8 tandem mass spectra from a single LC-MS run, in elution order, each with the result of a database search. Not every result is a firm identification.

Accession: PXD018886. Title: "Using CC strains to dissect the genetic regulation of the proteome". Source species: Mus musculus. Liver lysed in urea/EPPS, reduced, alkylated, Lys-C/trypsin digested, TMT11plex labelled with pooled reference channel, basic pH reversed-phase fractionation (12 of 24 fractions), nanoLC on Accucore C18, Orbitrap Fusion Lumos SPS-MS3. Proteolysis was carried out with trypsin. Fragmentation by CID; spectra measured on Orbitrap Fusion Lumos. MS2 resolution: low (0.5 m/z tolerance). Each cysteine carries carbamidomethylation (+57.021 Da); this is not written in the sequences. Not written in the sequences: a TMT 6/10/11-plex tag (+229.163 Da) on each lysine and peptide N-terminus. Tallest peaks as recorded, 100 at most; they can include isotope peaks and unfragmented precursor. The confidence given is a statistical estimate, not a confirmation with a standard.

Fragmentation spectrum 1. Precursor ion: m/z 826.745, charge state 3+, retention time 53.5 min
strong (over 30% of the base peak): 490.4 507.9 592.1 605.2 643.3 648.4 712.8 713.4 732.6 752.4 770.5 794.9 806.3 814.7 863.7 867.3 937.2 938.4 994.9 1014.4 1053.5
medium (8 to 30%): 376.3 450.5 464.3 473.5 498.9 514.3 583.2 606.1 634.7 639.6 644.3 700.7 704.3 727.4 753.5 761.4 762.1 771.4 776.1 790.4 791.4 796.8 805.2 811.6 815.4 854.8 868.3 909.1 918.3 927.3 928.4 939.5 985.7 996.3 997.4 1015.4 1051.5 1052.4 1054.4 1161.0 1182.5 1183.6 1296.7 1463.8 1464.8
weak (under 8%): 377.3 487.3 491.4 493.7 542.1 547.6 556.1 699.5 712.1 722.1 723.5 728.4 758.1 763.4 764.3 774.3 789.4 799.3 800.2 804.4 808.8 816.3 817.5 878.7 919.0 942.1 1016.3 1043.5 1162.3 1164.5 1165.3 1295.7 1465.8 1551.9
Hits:
1. FHEFHSPALEDADFDNK isolated at M+1 (prob. 0.90)
What each peak is: y1 +K 376.3, y2 +N 490.4, y3 +D 605.2, y4 +F 752.4, y5 +D 867.3, y6 +A 938.4, y7 +D 1053.5, y11^2+ 732.6, y12^2+ +S 776.1, y14^2+ +FH 918.3, b2 +FH 514.3, b3 +E 643.3, b4 +F 790.4, b5 +H 927.3, b5^2+ 464.3, b6 +S 1014.4, b6^2+ 507.9, b7^2+ +P 556.1, b10^2+ +ALE 712.8, b11^2+ +D 770.5, b12^2+ +A 806.3, b13^2+ +D 863.7, b14^2+ +F 937.2, b15^2+ +D 994.9, b16^2+ +N 1051.5, b6-H2O 996.3, b11-H2O^2+ 761.4, b12-H2O^2+ 796.8, y8^2+ or b8^2+ 592.1, b9^2+ or y9^2+ 648.4, b8 or y8 1182.5, y1 13C 377.3, y2 13C 491.4, y3 13C 606.1, b3 13C 644.3, y4 13C 753.5, b4 13C 791.4, y5 13C 868.3, y6 13C 939.5, y7 13C 1054.4

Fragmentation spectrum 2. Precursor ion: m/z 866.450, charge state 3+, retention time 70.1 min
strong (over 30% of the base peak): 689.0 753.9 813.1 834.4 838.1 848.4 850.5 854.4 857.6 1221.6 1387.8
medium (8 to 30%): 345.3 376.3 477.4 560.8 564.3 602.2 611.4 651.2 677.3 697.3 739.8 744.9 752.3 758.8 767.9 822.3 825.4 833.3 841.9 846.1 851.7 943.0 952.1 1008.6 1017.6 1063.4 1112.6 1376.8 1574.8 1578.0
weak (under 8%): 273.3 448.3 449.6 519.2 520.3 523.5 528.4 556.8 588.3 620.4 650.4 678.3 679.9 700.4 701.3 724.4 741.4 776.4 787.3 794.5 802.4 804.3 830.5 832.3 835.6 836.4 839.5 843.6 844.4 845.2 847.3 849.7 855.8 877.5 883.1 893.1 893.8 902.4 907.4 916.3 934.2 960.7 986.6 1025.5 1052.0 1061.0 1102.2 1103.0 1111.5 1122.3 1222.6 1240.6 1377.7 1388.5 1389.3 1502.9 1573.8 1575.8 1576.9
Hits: unassigned

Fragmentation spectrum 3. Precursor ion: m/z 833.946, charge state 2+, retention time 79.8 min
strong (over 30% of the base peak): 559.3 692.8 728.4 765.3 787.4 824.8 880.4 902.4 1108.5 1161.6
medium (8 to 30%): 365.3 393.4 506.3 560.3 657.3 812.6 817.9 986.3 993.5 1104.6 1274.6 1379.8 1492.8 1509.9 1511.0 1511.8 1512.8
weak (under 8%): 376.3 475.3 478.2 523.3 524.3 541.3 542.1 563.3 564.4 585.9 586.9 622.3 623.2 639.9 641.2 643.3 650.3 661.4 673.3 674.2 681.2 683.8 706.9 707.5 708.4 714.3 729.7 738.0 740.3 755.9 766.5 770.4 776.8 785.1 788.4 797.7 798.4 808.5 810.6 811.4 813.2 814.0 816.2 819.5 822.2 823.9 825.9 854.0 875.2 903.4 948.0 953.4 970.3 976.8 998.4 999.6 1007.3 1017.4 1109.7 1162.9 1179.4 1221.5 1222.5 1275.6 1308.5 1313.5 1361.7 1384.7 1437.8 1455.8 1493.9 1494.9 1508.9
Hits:
1. YLGSDDLDLSAIR (prob. 0.99)
What each peak is: y5 559.3, y7 +LD 787.4, y8 +D 902.4, y10 +SD 1104.6, y11 +G 1161.6, y12 +L 1274.6, b1 +Y 393.4, b2 +L 506.3, b3 +G 563.3, b4 +S 650.3, b5 +D 765.3, b6 +D 880.4, b7 +L 993.5, b8 +D 1108.5, b9 +L 1221.5, b11 +SA 1379.8, b12 +I 1492.8, y6-NH3 657.3, y7-NH3 770.4, b11-H2O 1361.7, a1 365.3, a2 478.2, a4 622.3, prec-H2O^2+ 824.8, y5 13C 560.3, b5 13C 766.5, y7 13C 788.4, y8 13C 903.4, b8 13C 1109.7, b9 13C 1222.5, y12 13C 1275.6, b12 13C 1493.9

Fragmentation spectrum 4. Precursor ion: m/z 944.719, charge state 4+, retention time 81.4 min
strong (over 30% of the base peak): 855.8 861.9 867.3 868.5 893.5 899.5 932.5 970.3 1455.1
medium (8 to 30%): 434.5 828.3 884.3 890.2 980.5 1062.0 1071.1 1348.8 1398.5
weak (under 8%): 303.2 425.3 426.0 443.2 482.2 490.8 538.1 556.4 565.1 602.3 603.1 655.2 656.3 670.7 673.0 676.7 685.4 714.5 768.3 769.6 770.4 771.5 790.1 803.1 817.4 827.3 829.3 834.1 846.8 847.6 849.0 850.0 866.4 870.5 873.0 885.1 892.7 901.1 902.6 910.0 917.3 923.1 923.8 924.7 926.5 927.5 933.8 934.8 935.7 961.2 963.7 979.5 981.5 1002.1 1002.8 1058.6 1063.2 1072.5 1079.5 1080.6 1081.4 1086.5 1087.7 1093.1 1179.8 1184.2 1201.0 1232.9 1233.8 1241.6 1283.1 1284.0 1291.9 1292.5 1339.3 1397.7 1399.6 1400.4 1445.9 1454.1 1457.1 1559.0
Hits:
1. TLHMFHDEEYAQAHSLPEDTLVLPPASPDQR isolated at M+2 (prob. 0.90)
2. TLHMFHDEEYAQ(deam)AHSLPEDTLVLPPASPDQR isolated at M+1 (prob. 0.05)
Either deamidation, or the instrument picked a heavier isotope.
What each peak is for the leading candidate: y5 602.3, y7 +PA 770.4, y8 +P 867.3, y8^2+ 434.5, y9 +L 980.5, y9^2+ 490.8, y10 +V 1079.5, b7^2+ 556.4, b14^2+ 970.3, b21^3+ 899.5, b22^2+ +V 1397.7, b22^3+ 932.5, b23^2+ +L 1454.1, b16-NH3^2+ or b16-H2O^2+ 1062.0, y9 13C 981.5, y10 13C 1080.6

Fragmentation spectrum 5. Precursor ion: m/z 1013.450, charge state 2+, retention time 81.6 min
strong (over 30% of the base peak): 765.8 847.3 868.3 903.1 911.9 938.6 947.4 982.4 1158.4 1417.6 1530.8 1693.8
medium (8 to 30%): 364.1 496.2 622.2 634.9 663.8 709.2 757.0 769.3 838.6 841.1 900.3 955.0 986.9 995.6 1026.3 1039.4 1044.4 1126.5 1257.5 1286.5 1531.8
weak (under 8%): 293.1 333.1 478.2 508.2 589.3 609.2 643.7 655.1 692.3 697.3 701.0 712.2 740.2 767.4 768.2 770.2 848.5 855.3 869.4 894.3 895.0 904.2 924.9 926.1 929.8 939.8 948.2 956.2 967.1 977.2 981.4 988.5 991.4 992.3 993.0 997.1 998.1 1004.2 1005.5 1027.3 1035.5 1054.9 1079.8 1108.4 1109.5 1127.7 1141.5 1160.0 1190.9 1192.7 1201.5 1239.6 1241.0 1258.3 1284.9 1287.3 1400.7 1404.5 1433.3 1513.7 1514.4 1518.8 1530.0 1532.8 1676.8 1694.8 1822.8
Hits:
1. DYNFVNGSCMLYEAN (prob. 0.99)
What each peak is: y3 +EAN 333.1, y4 +Y 496.2, y5 +L 609.2, y6 +M 740.2, y7 +C 900.3, y9 +GS 1044.4, y10 +N 1158.4, y11 +V 1257.5, y12 +F 1404.5, y13 +N 1518.8, b2 +DY 508.2, b3 +N 622.2, b4 +F 769.3, b5 +V 868.3, b6 +N 982.4, b7 +G 1039.4, b8 +S 1126.5, b9 +C 1286.5, b10 +M 1417.6, b11 +L 1530.8, b12 +Y 1693.8, b13 +E 1822.8, y4-H2O 478.2, y9-H2O 1026.3, y11-H2O 1239.6, b8-H2O 1108.4, b8-NH3 1109.5, b11-NH3 1513.7, b12-NH3 1676.8, b4 13C 770.2, b5 13C 869.4, b8 13C 1127.7, b9 13C 1287.3, b11 13C 1531.8, b12 13C 1694.8

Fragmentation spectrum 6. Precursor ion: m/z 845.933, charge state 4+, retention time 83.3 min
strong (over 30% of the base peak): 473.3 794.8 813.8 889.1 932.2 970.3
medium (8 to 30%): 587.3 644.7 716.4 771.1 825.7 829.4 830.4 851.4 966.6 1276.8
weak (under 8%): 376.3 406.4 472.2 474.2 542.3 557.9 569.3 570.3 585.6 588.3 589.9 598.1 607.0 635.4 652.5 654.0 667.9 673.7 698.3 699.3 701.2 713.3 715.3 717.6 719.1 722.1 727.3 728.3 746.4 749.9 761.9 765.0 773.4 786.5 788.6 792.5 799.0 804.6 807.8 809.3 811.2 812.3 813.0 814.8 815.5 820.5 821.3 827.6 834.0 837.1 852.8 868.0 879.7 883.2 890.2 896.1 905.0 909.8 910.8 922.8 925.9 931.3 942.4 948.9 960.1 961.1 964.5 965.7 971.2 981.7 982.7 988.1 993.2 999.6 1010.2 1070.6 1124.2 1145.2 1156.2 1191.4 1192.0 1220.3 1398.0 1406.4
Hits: no confident match

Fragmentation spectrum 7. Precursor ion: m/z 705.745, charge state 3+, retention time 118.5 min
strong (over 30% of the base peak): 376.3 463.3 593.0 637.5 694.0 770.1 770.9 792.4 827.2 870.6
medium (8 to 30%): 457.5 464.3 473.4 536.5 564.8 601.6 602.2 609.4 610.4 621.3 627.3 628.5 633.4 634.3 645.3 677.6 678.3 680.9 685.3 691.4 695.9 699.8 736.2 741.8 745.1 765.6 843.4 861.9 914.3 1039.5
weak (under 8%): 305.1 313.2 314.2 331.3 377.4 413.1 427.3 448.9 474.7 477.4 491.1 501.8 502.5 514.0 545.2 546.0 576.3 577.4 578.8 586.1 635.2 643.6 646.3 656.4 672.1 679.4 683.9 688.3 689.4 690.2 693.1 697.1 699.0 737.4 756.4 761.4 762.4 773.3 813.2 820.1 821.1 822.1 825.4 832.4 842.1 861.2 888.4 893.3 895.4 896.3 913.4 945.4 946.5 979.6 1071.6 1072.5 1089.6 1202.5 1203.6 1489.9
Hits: none found

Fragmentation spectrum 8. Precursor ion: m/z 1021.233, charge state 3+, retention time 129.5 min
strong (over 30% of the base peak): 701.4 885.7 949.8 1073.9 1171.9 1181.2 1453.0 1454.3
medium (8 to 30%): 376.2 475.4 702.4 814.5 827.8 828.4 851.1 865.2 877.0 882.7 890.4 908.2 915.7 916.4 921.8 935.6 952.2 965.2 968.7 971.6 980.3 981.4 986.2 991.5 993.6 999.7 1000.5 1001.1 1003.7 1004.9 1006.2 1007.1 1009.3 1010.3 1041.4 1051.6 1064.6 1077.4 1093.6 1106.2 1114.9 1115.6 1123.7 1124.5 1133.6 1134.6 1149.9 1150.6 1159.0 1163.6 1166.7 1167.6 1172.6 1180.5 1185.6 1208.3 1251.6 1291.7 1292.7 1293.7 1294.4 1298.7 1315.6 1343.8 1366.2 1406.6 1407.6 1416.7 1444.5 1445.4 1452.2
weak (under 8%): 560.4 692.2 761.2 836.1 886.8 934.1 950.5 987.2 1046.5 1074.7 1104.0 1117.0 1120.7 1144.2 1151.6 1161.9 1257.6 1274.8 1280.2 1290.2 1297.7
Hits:
1. TTQSGFEGFLKDQ(deam)FTTLPEVK (prob. 0.70)
2. TTQSGFEGFLKDQFTTLPEVK isolated at M+1 (prob. 0.05)
Either deamidation, or the instrument picked a heavier isotope.
What each peak is for the leading candidate: y1 +K 376.2, y2 +V 475.4, y4 +PE 701.4, y5 +L 814.5, y6 +T 915.7, y8 +FT 1163.6, y10 +DQ(deam) 1407.6, y15^2+ 1106.2, y17^2+ +GF 1208.3, y18^2+ +S 1251.6, y20^2+ +TQ 1366.2, b3 +TTQ 560.4, b7 980.3, b10 +GFL 1297.7, b12^2+ +KD 885.7, b13^2+ +Q(deam) 949.8, b15^2+ +FT 1073.9, b16^2+ +T 1124.5, b17^2+ +L 1181.2, b19^2+ +PE 1294.4, b20^2+ +V 1343.8, y9-H2O 1274.8, y4 13C 702.4, b7 13C 981.4